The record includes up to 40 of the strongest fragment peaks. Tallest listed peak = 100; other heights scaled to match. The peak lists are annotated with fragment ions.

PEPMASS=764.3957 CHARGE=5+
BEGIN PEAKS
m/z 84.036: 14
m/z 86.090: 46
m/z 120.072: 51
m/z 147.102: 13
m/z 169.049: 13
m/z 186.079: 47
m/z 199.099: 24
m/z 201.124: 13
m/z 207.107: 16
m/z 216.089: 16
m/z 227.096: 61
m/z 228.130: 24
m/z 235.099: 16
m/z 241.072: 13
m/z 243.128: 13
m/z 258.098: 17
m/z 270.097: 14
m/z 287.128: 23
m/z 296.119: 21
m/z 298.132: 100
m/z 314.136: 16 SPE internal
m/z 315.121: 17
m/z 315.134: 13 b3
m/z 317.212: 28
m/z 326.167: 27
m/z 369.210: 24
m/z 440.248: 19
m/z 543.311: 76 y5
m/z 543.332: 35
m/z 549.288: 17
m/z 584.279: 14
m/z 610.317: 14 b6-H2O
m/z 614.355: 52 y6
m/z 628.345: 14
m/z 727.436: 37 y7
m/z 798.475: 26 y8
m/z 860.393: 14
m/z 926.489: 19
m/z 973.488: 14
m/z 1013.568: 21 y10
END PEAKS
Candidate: GQELTVQEASPESFEGVNIALFSAGGSVSQALAPEAVK
Reliability: tentative

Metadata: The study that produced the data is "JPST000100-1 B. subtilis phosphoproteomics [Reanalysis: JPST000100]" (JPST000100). Species sampled: Bacillus subtilis. The sample: extract: phosphopeptide enrichment. The peptides come from proteins digested with trypsin. For these measurements the instrument was TripleTOF 5600.